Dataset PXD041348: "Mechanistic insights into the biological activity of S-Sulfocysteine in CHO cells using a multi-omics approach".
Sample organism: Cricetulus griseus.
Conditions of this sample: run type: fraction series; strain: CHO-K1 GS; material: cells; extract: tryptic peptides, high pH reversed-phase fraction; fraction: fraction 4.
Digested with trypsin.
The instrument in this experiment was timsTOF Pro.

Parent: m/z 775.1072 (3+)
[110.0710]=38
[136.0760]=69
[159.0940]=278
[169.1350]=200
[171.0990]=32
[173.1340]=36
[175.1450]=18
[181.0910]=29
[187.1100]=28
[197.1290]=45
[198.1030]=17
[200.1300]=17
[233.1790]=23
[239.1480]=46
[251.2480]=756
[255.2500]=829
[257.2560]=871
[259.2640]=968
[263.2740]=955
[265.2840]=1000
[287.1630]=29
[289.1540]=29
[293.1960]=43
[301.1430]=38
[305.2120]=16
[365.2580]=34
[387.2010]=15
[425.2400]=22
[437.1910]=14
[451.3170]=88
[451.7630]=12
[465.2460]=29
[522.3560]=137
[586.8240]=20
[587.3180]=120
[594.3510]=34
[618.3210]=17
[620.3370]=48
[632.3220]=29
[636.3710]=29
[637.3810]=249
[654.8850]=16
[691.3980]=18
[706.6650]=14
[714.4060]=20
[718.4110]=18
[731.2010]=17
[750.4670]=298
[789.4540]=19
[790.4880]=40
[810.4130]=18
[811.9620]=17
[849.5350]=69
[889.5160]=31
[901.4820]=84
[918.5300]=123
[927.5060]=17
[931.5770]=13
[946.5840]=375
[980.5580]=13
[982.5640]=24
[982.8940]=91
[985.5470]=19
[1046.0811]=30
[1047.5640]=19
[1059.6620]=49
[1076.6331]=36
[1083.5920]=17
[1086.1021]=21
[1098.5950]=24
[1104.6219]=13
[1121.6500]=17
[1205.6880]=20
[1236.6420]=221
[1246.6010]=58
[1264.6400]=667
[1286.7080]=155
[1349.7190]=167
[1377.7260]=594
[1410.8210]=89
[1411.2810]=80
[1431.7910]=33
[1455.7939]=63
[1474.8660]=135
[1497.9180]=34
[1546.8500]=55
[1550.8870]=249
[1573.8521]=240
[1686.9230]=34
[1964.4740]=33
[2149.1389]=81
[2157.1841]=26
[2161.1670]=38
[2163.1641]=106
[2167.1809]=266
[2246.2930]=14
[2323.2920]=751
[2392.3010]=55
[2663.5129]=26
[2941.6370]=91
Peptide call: (tmtpro)-RNTLEWC(cam)LPVIDAK(tmtpro)
Confidence in the match: 0.99
Chemical formula: C92[13C]14H173N23[15N]4O28S
Backbone bonds with an ion: 9 of 13
Peak assignments: 2323.2920 [prec], 1264.6400 [b7], 1377.7260 [b8], 946.5840 [y6], 750.4670 [y4], 159.0940 [imm. W], 637.3810 [y3], 1573.8521 [b10], 1236.6420 [a7], 522.3560 [y2], 918.5300 [b5], 451.3170 [y1], 901.4820 [b12++], 849.5350 [y5], 1059.6620 [y7], 1686.9230 [b11], 425.2400 [int. PVID], 305.2120 [whole tag], 1104.6219 [b6]